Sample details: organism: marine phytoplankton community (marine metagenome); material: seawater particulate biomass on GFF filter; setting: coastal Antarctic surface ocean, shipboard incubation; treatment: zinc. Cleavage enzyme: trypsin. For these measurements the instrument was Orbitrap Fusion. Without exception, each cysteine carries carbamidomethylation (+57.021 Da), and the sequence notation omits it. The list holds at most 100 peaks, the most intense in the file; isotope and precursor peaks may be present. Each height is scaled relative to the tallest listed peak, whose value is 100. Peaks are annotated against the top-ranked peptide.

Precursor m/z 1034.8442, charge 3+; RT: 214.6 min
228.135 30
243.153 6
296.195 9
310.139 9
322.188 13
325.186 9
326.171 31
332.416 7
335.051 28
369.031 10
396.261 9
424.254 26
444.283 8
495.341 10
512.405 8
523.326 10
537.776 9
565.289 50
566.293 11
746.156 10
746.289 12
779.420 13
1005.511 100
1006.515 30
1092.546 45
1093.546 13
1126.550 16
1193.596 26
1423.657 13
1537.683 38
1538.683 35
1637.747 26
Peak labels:
- y8, 1005.511
- y4, 565.289
- y9, 1092.546
- y13, 1537.683
- y13 iso1, 1538.683
- internal DPL, 326.171
- b2, 228.135
- y8 iso1, 1006.515
- y10, 1193.596
- b4, 424.254
- y6, 779.420
- y9 iso1, 1093.546
- y12, 1423.657
- y2, 322.188
- y4 iso1, 566.293
- b5, 523.326
- a4, 396.261
- y9-H2O^2, 537.776
- b3, 325.186
- internal PVV, 296.195
Assignment: LNPVVGFWDPLDIVNDDTSPETIGWFR, 90%
PTMs: none | Monoisotopic mass: 3101.5135 Da | Precursor error: -0.9 ppm | Share of listed intensity explained: 77% | Backbone bonds with an ion: 12 of 26 | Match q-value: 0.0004 | Order taken from the database: L1-N2, G6-V14, P20-E21, T22-I23, G24-W25, F26-R27